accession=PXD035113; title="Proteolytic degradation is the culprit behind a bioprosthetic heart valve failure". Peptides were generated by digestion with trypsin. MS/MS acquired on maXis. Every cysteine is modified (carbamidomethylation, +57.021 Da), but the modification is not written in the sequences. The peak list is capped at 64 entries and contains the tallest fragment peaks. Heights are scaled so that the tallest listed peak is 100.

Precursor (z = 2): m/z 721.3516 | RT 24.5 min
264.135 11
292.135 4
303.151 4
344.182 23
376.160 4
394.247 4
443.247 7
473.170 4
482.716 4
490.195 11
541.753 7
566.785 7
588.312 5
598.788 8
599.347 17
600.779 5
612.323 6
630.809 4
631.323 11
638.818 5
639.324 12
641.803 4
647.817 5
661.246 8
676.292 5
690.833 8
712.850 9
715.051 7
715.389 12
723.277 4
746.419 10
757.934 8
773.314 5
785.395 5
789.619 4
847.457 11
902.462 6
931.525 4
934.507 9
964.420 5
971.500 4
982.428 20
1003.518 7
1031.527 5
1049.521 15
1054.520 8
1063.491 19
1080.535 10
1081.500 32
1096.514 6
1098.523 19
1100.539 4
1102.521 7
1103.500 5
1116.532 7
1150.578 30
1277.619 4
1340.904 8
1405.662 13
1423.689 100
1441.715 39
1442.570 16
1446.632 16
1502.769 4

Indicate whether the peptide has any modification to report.
Nope.

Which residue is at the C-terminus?
Glutamate, symbol E.

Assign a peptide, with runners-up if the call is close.
QYTDSTFRVPVE 0.99

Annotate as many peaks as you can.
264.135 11 a2
292.135 4 b2
303.151 4 ?
344.182 23 y3
376.160 4 ?
394.247 4 ?
443.247 7 y4
473.170 4 ?
482.716 4 ?
490.195 11 b4-H2O
541.753 7 ?
566.785 7 y10-H2O^2
588.312 5 ?
598.788 8 ?
599.347 17 y5
600.779 5 ?
612.323 6 ?
630.809 4 ?
631.323 11 ?
638.818 5 b11-H2O^2
639.324 12 b11-NH3^2
641.803 4 ?
647.817 5 b11^2
661.246 8 ?
676.292 5 ?
690.833 8 ?
712.850 9 precursor-NH3^2
715.051 7 ?
715.389 12 ?
723.277 4 ?
746.419 10 y6
757.934 8 ?
773.314 5 ?
785.395 5 ?
789.619 4 ?
847.457 11 y7
902.462 6 ?
931.525 4 ?
934.507 9 y8
964.420 5 ?
971.500 4 ?
982.428 20 b8-NH3
1003.518 7 ?
1031.527 5 y9-H2O
1049.521 15 y9
1054.520 8 ?
1063.491 19 ?
1080.535 10 ?
1081.500 32 b9-NH3
1096.514 6 ?
1098.523 19 b9
1100.539 4 ?
1102.521 7 ?
1103.500 5 ?
1116.532 7 ?
1150.578 30 y10
1277.619 4 b11-NH3
1340.904 8 ?
1405.662 13 ?
1423.689 100 ?
1441.715 39 ?
1442.570 16 ?
1446.632 16 ?
1502.769 4 ?